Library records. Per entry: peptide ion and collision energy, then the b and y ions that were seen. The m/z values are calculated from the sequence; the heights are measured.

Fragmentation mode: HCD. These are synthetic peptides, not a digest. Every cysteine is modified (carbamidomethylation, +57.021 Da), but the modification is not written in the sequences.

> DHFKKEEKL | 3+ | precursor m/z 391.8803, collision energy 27
132.10 24 y1
253.09 100 b2
260.20 10 y2
323.69 15 y5^2+
328.68 17 b5^2+
387.74 19 y6^2+
393.20 7 b6^2+
400.16 24 b3
457.72 8 b7^2+
461.27 86 y7^2+
518.28 18 y4
521.77 71 b8^2+
528.26 7 b4
529.80 9 y8^2+
646.38 21 y5
914.44 9 b7

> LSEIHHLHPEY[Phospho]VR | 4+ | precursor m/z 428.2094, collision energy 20
201.12 2 b2
372.16 14 y5^2+
377.51 2 y8^3+
423.20 3 y9^3+
460.89 5 y10^3+
484.26 3 b8^2+
497.23 1 y7^2+
503.90 13 y11^3+
532.92 100 y12^3+
565.76 3 y8^2+
634.29 3 y9^2+
690.83 2 y10^2+
743.31 3 y5

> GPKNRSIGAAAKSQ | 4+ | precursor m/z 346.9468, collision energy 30
147.08 12 y1
155.08 14 b2
234.11 55 y2
252.64 7 y5^2+
277.16 5 b5^2+
283.18 2 b3
320.68 15 b6^2+
362.20 57 y3
377.22 37 b7^2+
397.22 9 b4
405.73 95 b8^2+
413.57 2 b13^3+
433.24 100 y4
441.25 99 b9^2+
476.77 19 b10^2+
504.28 24 y5
512.29 5 b11^2+
553.32 2 b5
640.35 4 b6
753.44 4 b7
810.46 8 b8
881.50 5 b9
952.53 1 b10